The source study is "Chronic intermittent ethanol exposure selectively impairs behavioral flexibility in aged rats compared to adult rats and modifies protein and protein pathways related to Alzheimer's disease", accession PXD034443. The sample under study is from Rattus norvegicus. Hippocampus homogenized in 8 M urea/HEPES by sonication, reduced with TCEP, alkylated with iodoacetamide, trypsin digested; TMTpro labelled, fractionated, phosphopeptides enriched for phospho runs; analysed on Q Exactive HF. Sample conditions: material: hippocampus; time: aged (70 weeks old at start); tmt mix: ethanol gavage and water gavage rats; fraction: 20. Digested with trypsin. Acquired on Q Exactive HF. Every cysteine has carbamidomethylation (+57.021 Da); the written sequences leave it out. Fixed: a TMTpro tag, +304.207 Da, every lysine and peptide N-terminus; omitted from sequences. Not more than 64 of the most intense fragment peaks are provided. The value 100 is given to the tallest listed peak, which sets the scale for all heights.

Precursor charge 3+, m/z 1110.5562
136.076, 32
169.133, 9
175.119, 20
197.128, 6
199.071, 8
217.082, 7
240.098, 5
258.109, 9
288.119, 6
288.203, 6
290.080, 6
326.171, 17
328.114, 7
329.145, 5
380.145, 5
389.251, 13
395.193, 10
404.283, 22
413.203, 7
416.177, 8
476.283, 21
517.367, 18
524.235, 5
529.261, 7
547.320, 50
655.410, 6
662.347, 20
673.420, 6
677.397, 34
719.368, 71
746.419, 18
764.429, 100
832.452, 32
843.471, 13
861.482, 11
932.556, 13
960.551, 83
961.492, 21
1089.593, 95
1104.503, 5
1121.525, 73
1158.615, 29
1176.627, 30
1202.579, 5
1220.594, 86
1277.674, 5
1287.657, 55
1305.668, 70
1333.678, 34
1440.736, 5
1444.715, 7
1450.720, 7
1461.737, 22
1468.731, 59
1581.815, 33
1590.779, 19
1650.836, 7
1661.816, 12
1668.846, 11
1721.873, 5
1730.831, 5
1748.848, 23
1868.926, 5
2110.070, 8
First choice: VLCSPVESEYISAEQIVCEIGDASTLR - 0.99
Calculated monoisotopic mass: 3328.6491 Da; Mass error: -0.7 ppm; Explained intensity: 97%; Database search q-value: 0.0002; Protein: Plexin-A1 (Plxna1, A0A8I6AGW9); Precursor neutral mass: 3328.647 Da; Order not fixed by the main ion series: none
Peak assignments: 136.076 (imm. Y) | 169.133 (internal PV-CO) | 175.119 (y1) | 197.128 (internal PV) | 199.071 (internal ES-H2O) | 217.082 (internal ES) | 240.098 (internal EQ-H2O) | 258.109 (internal EQ) | 288.119 (internal SAE) | 288.203 (y2) | 290.080 (internal CE) | 326.171 (internal PVE) | 329.145 (internal AEQ) | 380.145 (internal SEY) | 389.251 (y3) | 404.283 (b1) | 413.203 (internal SPVE) | 416.177 (internal SAEQ) | 476.283 (y4) | 517.367 (b2) | 547.320 (y5) | 662.347 (y6) | 677.397 (b3) | 719.368 (y7) | 746.419 (b4-H2O) | 764.429 (b4) | 832.452 (y8) | 843.471 (b5-H2O) | 861.482 (b5) | 932.556 (a6) | 960.551 (b6) | 961.492 (y9) | 1089.593 (b7) | 1104.503 (y10-NH3) | 1121.525 (y10) | 1158.615 (b8-H2O) | 1176.627 (b8) | 1202.579 (y11-H2O) | 1220.594 (y11) | 1277.674 (a9) | 1287.657 (b9-H2O) | 1305.668 (b9) | 1333.678 (y12) | 1440.736 (a10) | 1444.715 (y13-NH3) | 1450.720 (b10-H2O) | 1461.737 (y13) | 1468.731 (b10) | 1581.815 (b11) | 1590.779 (y14) | 1650.836 (b12-H2O) | 1661.816 (y15) | 1668.846 (b12) | 1721.873 (b13-H2O) | 1730.831 (y16-H2O) | 1748.848 (y16) | 1868.926 (b14) | 2110.070 (b16)